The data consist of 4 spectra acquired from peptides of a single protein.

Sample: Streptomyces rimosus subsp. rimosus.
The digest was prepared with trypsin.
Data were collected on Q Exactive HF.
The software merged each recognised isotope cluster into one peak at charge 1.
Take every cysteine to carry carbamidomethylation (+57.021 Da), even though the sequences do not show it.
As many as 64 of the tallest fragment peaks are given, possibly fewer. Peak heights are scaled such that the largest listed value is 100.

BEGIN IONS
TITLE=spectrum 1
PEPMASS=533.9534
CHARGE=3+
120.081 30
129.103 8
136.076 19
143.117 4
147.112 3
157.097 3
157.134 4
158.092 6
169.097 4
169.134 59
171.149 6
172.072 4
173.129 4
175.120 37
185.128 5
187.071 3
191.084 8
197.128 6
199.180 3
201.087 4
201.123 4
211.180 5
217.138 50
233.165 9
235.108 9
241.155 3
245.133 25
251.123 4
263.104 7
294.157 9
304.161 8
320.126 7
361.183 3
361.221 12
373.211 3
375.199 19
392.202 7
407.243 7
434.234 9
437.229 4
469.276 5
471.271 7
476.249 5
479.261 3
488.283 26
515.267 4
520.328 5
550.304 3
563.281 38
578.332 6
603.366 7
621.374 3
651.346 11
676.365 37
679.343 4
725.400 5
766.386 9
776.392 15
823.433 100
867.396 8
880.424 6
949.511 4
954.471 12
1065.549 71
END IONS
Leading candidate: GVHLITVNDYLAER - 99%
Peak identities: y1 (175.120); y2 (304.161); y3 (375.199); y4 (488.283); y5 (651.346); y7 (880.424); b2 (157.097); b3 (294.157); b4 (407.243); b5 (520.328); b6 (621.374); b9 (949.511); y1-NH3 (158.092); b6-H2O (603.366); a2 (129.103); Y immonium (136.076)

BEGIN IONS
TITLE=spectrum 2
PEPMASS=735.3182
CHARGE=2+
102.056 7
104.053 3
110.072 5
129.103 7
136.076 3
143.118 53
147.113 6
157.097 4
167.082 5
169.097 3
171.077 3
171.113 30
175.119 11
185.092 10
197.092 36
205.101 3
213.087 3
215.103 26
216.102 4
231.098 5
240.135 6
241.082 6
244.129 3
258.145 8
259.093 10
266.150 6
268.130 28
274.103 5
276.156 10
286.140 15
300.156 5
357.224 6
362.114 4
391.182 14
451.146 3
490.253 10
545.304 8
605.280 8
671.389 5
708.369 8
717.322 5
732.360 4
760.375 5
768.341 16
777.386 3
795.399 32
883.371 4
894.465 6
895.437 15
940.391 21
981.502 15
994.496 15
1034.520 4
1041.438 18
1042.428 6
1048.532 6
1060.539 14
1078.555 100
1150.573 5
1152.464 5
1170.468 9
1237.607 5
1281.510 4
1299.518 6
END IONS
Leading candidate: GIEETGDYDVDEK - 99%
Peak identities: y1 (147.113); y2 (276.156); y3 (391.182); y4 (490.253); y5 (605.280); y6 (768.341); y7 (883.371); y8 (940.391); y9 (1041.438); y11 (1299.518); b2 (171.113); b3 (300.156); y1-H2O (129.103); y2-H2O (258.145); y10-H2O (1152.464); y11-H2O (1281.510); a2 (143.118); internal-TGD (274.103); internal-GDYD (451.146); E immonium (102.056); Y immonium (136.076)

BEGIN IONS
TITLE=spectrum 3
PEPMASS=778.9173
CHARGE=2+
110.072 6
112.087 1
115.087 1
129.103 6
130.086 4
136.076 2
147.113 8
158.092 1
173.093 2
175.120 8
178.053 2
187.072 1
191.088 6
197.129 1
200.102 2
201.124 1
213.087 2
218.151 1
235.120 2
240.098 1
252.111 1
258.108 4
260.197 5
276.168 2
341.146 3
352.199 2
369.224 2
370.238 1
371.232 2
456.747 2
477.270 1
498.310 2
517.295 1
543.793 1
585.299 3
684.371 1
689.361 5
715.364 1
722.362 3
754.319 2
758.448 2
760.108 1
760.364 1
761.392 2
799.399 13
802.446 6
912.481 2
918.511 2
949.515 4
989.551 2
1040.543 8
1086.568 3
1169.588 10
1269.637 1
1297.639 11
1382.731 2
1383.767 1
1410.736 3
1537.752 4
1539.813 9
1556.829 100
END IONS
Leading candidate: RVLEGEDLQEQIK - 99%
Peak identities: y1 (147.113); y2 (260.197); y4 (517.295); y6 (758.448); b4 (498.310); b6 (684.371); b7 (799.399); b8 (912.481); b8++ (456.747); b9 (1040.543); b10 (1169.588); b10++ (585.299); b11 (1297.639); b12 (1410.736); y1-H2O (129.103); y1-NH3 (130.086); y3-NH3 (371.232); y12-H2O (1382.731); precursor (1556.829); R-NH3 immonium (112.087)

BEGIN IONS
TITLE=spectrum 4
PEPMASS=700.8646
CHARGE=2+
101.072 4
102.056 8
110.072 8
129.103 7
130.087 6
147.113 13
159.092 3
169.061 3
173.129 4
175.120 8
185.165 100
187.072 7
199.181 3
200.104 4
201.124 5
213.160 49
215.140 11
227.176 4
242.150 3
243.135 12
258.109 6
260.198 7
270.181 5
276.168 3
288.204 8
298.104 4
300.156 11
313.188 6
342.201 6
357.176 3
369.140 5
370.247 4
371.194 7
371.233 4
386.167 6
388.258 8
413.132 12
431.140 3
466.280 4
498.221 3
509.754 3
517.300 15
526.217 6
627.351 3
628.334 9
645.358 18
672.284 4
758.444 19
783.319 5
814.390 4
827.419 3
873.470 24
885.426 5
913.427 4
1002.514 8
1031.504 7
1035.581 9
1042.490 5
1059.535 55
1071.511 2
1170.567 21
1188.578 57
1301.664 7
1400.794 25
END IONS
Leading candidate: VLEGEDLQEQIK - 99%
Peak identities: y1 (147.113); y2 (260.198); y3 (388.258); y4 (517.300); y5 (645.358); y6 (758.444); y7 (873.470); y8 (1002.514); y9 (1059.535); y10 (1188.578); y11 (1301.664); b2 (213.160); b3 (342.201); y1-H2O (129.103); y1-NH3 (130.087); y3-H2O (370.247); y3-NH3 (371.233); y5-H2O (627.351); y5-NH3 (628.334); y10-H2O (1170.567); a2 (185.165); internal-EG-H2O (169.061); internal-EG (187.072); internal-LE-CO (215.140); internal-LQ (242.150); internal-LE (243.135); internal-QE (258.109); internal-LEG (300.156); internal-DLQ (357.176); internal-LQE (371.194); internal-QEQ (386.167); internal-EGED (431.140); Q immonium (101.072); E immonium (102.056)

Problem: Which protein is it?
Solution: Protein translocase subunit SecA (secA, A0ABY3Z7G9).

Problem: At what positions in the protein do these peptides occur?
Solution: GVHLITVNDYLAER (123-136), GIEETGDYDVDEK (255-267), RVLEGEDLQEQIK (672-684), VLEGEDLQEQIK (673-684).

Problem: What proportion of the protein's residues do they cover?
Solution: Together they cover 40 out of 942 residues (4%).